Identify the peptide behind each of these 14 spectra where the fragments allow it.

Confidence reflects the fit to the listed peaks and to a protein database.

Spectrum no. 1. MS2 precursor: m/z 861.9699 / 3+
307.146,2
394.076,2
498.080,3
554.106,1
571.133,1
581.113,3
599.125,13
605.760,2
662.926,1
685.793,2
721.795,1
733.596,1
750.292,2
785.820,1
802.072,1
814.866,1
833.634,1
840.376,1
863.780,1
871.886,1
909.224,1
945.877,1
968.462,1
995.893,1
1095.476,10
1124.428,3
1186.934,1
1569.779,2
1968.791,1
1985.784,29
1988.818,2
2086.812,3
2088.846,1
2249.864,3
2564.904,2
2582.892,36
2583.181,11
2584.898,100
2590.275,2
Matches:
#1 C(+119.00)DC(+57.02)TPC(+57.02)GTEAC(+57.02)DPHSGHC(+57.02)LC(+57.02)K [0.40]
#2 something unlisted [0.60]
What each peak is: y2 at 307.146, b3 at 498.080, a4 at 571.133, b4-18 at 581.113, b4 at 599.125, y10^2 at 605.760, y13^2 at 785.820, y9 at 1095.476, y17 at 1985.784, y18 at 2086.812

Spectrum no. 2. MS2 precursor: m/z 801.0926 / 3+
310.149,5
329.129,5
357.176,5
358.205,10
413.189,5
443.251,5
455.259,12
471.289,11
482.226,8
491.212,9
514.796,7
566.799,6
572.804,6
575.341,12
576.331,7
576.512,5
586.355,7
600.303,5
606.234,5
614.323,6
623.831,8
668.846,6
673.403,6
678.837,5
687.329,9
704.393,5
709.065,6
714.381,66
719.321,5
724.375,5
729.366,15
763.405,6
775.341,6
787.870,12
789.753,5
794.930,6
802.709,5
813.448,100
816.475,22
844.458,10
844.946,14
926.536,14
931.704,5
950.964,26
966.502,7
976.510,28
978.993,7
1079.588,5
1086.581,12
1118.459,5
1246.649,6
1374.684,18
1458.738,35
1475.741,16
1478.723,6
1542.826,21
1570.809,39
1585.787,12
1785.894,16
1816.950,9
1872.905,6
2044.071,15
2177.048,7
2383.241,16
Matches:
#1 KWIFQIC(+57.02)PATETIVENLKPN [0.99]
Elemental formula: C110H173N27O31S
Bonds covered: 12 of 19
Source protein: Target of Nesh-SH3 (ABI3BP, Q7Z7G0)
What each peak is: internal C(+57.02)PA at 329.129, internal ENL at 357.176, y3 at 358.205, internal ETIV at 443.251, y8-17^2 at 455.259, y4 at 471.289, b9^2 at 572.804, b4 at 575.341, b10-18^2 at 614.323, b11-18^2 at 678.837, y6 at 714.381, b12-18^2 at 729.366, y7 at 813.448, b6 at 816.475, b14^2 at 844.458, y8 at 926.536, b7 at 976.510, y17-17^2 at 978.993, b18^2 at 1086.581, b11 at 1374.684, b12-17 at 1458.738, b12 at 1475.741, b13-18 at 1570.809, y14 at 1585.787, b15 at 1816.950, b17 at 2044.071

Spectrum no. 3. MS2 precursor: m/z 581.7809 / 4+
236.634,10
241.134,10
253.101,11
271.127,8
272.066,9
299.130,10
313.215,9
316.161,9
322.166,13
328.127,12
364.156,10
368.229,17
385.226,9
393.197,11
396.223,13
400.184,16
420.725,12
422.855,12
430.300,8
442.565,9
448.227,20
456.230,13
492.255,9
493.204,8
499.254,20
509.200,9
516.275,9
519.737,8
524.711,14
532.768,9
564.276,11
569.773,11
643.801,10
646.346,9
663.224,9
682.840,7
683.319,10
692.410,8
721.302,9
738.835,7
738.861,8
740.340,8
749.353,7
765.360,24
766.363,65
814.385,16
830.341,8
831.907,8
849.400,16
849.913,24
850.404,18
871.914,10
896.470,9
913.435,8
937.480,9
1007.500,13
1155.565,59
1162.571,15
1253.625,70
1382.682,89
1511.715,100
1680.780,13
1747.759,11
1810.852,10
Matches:
#1 PNSTVQWEEVC(+57.02)RPWVSGHR [0.90]
Elemental formula: C101H150N32O30S
Bonds covered: 8 of 18
Source protein: Coagulation factor XIII A chain (F13A1, P00488)
What each peak is: b3 at 299.130, b4 at 400.184, y4 at 456.230, b5 at 499.254, y11-18^2 at 682.840, y11-17^2 at 683.319, y13^2 at 849.400, y14^2 at 913.435, y10 at 1253.625, y11 at 1382.682, y12 at 1511.715, y13-17 at 1680.780

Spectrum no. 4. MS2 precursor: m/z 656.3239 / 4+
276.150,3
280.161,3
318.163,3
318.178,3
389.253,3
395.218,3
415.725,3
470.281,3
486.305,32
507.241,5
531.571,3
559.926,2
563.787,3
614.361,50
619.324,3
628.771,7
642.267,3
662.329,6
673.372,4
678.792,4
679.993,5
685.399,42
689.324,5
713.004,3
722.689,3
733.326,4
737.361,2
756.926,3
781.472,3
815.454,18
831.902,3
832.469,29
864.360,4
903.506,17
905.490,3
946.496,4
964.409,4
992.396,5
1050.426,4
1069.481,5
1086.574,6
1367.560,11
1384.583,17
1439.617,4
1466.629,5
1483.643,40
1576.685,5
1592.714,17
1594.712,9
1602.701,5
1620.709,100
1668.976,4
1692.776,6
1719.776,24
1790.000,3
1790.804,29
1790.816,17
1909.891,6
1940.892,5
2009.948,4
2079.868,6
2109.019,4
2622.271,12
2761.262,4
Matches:
#1 C(+39.99)TYRPAMEGPHTVHVAFAGAPITR [0.65]
#2 something unlisted [0.35]
What each peak is: y3 at 389.253, y4 at 486.305, y6 at 614.361, b11^2 at 642.267, y7 at 685.399, b19^3 at 689.324, b20^3 at 713.004, b13-18^2 at 733.326, y8-17 at 815.454, y8 at 832.469, y9 at 903.506, a8 at 964.409, b8 at 992.396, b12-17 at 1367.560, b12 at 1384.583, b13-17 at 1466.629, b13 at 1483.643, a14 at 1592.714, b14-18 at 1602.701, b14 at 1620.709, b15 at 1719.776, b16 at 1790.816, parent at 2622.271

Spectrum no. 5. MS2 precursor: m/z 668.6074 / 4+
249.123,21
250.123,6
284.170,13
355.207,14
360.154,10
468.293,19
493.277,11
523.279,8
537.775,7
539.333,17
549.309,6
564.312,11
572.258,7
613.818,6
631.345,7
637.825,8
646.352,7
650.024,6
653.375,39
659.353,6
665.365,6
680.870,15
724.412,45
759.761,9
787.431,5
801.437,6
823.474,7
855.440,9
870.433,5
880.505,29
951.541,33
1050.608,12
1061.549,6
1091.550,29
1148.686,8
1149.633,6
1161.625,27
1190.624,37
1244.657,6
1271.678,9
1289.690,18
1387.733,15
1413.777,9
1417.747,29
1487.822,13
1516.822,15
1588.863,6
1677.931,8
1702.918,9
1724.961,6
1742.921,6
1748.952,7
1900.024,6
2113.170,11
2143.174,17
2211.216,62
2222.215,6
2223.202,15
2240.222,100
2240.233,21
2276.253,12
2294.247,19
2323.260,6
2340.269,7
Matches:
#1 EFTPPVQAAYQK(+162.05)VVAGVANALAHK [0.75]
#2 something unlisted [0.25]
What each peak is: a2 at 249.123, y2 at 284.170, y3 at 355.207, b3-18 at 360.154, y4 at 468.293, internal PPVQA at 493.277, y5 at 539.333, internal PPVQAA at 564.312, y6 at 653.375, y7 at 724.412, y8 at 823.474, b8 at 870.433, y9 at 880.505, y10 at 951.541, y11 at 1050.608, y23^2 at 1271.678, y21 at 2294.247

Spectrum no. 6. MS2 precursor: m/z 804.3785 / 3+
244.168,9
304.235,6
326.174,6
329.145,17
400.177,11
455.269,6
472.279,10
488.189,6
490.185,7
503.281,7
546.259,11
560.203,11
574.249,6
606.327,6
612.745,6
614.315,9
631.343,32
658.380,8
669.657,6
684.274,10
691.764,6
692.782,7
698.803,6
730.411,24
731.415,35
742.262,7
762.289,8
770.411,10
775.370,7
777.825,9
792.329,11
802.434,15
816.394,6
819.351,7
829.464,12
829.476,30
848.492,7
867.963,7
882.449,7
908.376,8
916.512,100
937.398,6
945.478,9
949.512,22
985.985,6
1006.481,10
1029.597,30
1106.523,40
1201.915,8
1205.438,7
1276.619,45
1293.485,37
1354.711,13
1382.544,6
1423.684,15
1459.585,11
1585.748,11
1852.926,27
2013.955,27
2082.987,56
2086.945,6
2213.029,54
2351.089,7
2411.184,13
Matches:
#1 AQEAC(+57.02)GPLEMDSALSVVQNLEK and a sodium ion in place of a proton (+21.982 Da), position not fixed by the fragments [0.40]
#2 something unlisted [0.60]
What each peak is: b3 at 329.145, b4 at 400.177, y4 at 503.281, b5 at 560.203, y5-17 at 614.315, y5 at 631.343, y6 at 730.411, y7 at 829.476, y8 at 916.512, y18^2 at 1006.481, y9 at 1029.597, y20^2 at 1106.523, b12-18 at 1293.485, b13 at 1382.544, y19 at 2082.987

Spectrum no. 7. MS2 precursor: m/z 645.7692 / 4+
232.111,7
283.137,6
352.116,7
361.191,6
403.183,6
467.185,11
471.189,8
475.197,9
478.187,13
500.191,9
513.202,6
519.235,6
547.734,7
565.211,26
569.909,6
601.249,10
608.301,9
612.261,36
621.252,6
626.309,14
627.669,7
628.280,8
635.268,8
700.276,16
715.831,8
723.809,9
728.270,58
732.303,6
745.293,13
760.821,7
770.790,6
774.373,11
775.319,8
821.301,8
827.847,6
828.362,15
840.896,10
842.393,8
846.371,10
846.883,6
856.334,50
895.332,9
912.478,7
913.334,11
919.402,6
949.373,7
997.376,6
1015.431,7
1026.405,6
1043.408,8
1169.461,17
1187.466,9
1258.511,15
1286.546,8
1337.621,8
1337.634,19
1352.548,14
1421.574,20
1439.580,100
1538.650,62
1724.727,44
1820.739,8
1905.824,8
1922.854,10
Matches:
#1 SPC(+57.02)YGYQWVSEEHEEAHHTAY [0.99]
Elemental formula: C114H150N30O38S
Bonds covered: 10 of 20
Source protein: Alpha-2-macroglobulin (A2M, P01023)
What each peak is: internal HEEA at 467.185, y9^2 at 547.734, b5 at 565.211, y10^2 at 612.261, y5 at 628.280, a6 at 700.276, b6 at 728.270, y13-18^2 at 760.821, y7 at 828.362, b7 at 856.334, y11 at 1352.548, y12-18 at 1421.574, y12 at 1439.580, y13 at 1538.650, y14 at 1724.727

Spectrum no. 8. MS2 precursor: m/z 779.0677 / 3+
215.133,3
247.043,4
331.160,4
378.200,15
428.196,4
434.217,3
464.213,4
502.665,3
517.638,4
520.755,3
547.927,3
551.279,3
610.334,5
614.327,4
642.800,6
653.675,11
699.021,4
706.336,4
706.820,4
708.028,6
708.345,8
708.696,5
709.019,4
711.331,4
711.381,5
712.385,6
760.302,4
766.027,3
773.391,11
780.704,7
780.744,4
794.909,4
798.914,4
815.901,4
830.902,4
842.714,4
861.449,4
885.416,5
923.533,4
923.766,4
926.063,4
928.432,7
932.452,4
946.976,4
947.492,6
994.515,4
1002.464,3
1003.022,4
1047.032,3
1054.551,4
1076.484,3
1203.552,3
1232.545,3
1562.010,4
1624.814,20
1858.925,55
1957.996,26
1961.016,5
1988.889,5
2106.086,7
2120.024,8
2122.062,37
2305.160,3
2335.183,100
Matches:
#1 TQTIHSTYSHQQVIPHVYPV [0.85]
#2 something unlisted [0.15]
Elemental formula: C106H159N29O31
Bonds covered: 9 of 19
Source protein: Latent-transforming growth factor beta-binding protein 1 (LTBP1, Q14766)
What each peak is: b3 at 331.160, y3 at 378.200, y5 at 614.327, b11^2 at 642.800, b12^2 at 706.820, y6 at 711.381, parent-17^3 at 773.391, b15^2 at 861.449, y8 at 923.533, b8 at 932.452, y17-17^2 at 994.515, b9-17 at 1002.464, y17^2 at 1003.022, b14 at 1624.814, b16 at 1858.925, b17 at 1957.996, y18 at 2106.086, parent at 2335.183

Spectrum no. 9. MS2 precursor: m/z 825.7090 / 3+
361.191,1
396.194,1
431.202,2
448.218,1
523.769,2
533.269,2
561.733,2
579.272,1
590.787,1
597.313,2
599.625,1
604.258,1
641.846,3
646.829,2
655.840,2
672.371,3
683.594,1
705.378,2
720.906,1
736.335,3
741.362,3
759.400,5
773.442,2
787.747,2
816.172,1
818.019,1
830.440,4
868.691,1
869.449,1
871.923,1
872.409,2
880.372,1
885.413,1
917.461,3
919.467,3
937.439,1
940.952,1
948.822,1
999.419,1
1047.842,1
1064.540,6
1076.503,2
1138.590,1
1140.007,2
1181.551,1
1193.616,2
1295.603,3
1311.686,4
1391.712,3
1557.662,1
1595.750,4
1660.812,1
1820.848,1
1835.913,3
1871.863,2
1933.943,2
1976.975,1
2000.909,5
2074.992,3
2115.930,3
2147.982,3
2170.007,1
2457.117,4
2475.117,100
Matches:
#1 TPEFEEFN(+0.98)GKPDSLFFNDGQR [0.60]
#2 something unlisted [0.40]
What each peak is: y9-18^2 at 533.269, b5 at 604.258, y6 at 736.335, y15^2 at 871.923, b7 at 880.372, y11 at 1295.603, y14 at 1595.750, y16 at 1871.863, b17 at 2000.909, b18 at 2115.930, y18 at 2147.982, parent at 2475.117

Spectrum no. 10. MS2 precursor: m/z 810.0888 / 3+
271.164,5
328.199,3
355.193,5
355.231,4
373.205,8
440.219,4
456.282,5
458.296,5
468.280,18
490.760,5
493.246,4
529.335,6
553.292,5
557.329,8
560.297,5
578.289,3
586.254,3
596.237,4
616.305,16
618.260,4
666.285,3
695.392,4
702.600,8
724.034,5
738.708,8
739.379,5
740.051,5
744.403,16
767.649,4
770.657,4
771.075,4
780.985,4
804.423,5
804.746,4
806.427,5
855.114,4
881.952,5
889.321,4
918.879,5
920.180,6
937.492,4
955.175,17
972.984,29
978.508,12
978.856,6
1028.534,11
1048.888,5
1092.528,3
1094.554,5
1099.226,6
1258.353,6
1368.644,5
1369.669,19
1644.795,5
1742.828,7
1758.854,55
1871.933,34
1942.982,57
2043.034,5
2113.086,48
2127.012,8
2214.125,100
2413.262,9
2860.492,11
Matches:
#1 TLTGLALNYIFENSFKPEAGSR [0.99]
Elemental formula: C110H170N28O34
Bonds covered: 12 of 21
Source protein: Collagen alpha-1(XIV) chain (COL14A1, Q05707)
What each peak is: b4-18 at 355.193, b4 at 373.205, b5-18 at 468.280, a6 at 529.335, b6 at 557.329, y6 at 616.305, y7 at 744.403, parent-17^3 at 804.423, y9 at 978.508, y18^2 at 1028.534, y10 at 1092.528, y12 at 1368.644, y14 at 1644.795, y15 at 1758.854, y16 at 1871.933, y17 at 1942.982, y19 at 2113.086, y20 at 2214.125

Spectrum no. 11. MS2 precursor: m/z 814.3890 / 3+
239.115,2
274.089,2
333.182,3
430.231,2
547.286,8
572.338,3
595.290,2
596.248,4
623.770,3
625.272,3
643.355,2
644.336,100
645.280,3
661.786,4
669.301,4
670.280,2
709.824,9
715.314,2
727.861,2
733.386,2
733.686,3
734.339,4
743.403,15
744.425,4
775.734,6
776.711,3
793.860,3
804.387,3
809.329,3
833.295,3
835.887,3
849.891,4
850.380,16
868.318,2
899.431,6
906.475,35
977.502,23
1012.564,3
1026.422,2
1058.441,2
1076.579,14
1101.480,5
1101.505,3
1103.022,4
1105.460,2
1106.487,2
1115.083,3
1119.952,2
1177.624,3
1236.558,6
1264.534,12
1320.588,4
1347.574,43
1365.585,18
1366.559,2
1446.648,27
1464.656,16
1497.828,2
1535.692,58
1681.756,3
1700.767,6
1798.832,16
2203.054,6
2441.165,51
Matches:
#1 THIQDNHDGT(-18.01)YTVAYVPDVTGR [0.40]
#2 THIQDNHD(-18.01)GTYTVAYVPDVTGR [0.40]
#3 THIQD(-18.01)NHDGTYTVAYVPDVTGR [0.05]
#4 something unlisted [0.15]
Source protein: Filamin-A (FLNA, P21333)
What each peak is, assuming the first: b2 at 239.115, y3 at 333.182, y5 at 547.286, b5 at 595.290, b11-18^2 at 623.770, y6 at 644.336, y7 at 743.403, b15^2 at 849.891, b16^2 at 899.431, y8 at 906.475, y9 at 977.502, y10 at 1076.579, b10 at 1101.480, y11 at 1177.624, b11 at 1264.534, b12-18 at 1347.574, b12 at 1365.585, b13-18 at 1446.648, b13 at 1464.656, b14 at 1535.692, b15-17 at 1681.756, y20 at 2203.054, parent at 2441.165

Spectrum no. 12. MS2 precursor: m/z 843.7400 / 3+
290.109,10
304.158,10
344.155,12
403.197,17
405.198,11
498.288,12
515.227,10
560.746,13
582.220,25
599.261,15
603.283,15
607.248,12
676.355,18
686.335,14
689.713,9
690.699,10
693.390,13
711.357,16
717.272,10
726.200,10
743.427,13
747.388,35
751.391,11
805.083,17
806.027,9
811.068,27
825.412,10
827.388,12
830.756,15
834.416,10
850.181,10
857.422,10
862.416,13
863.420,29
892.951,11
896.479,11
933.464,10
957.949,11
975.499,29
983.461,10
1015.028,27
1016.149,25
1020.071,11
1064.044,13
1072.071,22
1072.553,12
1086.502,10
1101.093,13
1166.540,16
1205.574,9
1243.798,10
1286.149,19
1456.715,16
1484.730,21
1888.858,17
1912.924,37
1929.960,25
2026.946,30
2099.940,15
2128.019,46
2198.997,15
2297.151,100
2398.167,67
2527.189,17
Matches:
#1 MTGLVDEAIDTKS(+79.97)LLDASEEAIK [0.80]
#2 MTGLVDEAIDT(+79.97)KSLLDASEEAIK [0.15]
Source protein: Vinculin (VCL, P18206)
What each peak is, assuming the first: b4 at 403.197, y6 at 676.355, y7 at 747.388, y14-98^2 at 751.391, parent-98^3 at 811.068, b15-18^2 at 825.412, b15^2 at 834.416, y8 at 862.416, y9 at 975.499, y19-98^2 at 1015.028, b21-98^2 at 1086.502, b14-98 at 1456.715, y13 at 1484.730, y17 at 1912.924, y18-98 at 1929.960, b20 at 2198.997, y21 at 2297.151, y22 at 2398.167

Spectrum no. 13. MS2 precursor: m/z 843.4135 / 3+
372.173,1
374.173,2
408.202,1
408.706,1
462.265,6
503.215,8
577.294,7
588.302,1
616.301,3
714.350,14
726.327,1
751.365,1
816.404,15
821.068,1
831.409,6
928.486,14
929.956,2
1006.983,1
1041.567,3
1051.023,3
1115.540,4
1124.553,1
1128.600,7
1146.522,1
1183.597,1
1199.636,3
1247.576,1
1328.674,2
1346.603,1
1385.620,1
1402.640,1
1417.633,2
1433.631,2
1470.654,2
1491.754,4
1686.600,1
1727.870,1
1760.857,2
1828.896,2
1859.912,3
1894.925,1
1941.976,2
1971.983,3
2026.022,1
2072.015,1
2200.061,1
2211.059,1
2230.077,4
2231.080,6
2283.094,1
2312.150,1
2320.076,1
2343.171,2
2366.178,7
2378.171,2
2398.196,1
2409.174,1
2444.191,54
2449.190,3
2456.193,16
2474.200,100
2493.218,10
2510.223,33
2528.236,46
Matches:
#1 MLEEIMK(+162.05)YEASILTHDSSIR [0.85]
#2 something unlisted [0.15]
Elemental formula: C108H178N26O39S2
Bonds covered: 13 of 19
Source protein: Fibrinogen gamma chain (FGG, P02679)
What each peak is: b3 at 374.173, y7^2 at 408.202, y7^2 iso1 at 408.706, y4 at 462.265, b4 at 503.215, y5 at 577.294, a5 at 588.302, b5 at 616.301, y6 at 714.350, y8 at 928.486, y9 at 1041.567, y10 at 1128.600, y11 at 1199.636, y12 at 1328.674, b11-17 at 1470.654, y13 at 1491.754, y15-18 at 1894.925, y16 at 2026.022, parent at 2528.236

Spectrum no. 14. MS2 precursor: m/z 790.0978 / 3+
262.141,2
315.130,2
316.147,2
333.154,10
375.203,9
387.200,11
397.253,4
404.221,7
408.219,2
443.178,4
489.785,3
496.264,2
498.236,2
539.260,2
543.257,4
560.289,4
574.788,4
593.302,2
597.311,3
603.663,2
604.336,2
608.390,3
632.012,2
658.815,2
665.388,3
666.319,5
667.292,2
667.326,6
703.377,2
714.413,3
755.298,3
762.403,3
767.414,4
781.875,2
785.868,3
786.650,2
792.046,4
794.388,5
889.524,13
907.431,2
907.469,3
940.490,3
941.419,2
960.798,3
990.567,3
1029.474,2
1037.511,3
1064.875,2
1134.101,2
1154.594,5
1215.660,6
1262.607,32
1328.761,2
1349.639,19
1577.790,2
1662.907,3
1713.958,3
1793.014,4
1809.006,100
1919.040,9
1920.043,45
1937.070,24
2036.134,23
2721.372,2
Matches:
#1 ANFVQPGDLVLSHTPGQPLHIK [0.80]
#2 something unlisted [0.20]
What each peak is: b3 at 333.154, internal FVQ at 375.203, y3 at 397.253, b5-17 at 543.257, b5 at 560.289, y8 at 889.524, y9 at 990.567, y17 at 1809.006, y18-18 at 1919.040, y18-17 at 1920.043, y18 at 1937.070, y19 at 2036.134

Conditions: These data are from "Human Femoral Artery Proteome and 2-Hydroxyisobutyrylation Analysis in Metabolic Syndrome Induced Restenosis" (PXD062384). The specimen is from Homo sapiens. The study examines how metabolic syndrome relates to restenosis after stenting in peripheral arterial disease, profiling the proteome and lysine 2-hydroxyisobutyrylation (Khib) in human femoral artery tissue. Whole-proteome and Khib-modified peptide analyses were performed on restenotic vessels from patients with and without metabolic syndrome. The proteins had been digested by trypsin. Note that the instrument was timsTOF Pro. These are deconvoluted peaks, so an ion of higher charge, the precursor included, can appear at its 1+ m/z.